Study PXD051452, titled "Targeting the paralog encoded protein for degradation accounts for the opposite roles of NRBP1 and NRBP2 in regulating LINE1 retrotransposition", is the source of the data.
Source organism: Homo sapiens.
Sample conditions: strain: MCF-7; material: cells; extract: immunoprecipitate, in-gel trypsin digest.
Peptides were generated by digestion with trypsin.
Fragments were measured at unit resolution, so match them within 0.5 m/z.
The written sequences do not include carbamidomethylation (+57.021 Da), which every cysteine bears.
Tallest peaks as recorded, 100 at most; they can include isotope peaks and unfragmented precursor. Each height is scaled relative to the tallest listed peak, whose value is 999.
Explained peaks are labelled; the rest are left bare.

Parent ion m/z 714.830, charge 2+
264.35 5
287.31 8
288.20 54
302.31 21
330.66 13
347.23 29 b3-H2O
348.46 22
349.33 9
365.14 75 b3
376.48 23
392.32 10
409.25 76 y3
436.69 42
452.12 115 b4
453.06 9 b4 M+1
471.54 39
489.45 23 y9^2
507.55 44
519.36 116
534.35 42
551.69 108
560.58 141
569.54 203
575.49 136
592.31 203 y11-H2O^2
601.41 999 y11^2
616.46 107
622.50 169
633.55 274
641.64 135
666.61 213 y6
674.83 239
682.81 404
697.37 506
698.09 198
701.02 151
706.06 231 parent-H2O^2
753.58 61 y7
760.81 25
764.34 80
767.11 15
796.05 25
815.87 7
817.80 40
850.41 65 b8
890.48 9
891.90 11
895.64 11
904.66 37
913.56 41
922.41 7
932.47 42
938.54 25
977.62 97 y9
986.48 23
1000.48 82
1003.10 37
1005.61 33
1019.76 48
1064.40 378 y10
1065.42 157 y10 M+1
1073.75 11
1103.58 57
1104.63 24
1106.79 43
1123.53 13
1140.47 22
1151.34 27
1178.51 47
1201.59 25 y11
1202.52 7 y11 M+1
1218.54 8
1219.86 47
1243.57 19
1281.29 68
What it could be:
- NLHSSHSSGLM[Oxidation]DK (0.99)
PTMs: oxidation on M11
Molecular formula: C57H93N19O22S
Monoisotopic mass: 1427.6463 Da
Share of listed intensity explained: 40%
Backbone bonds with an ion: 7 of 12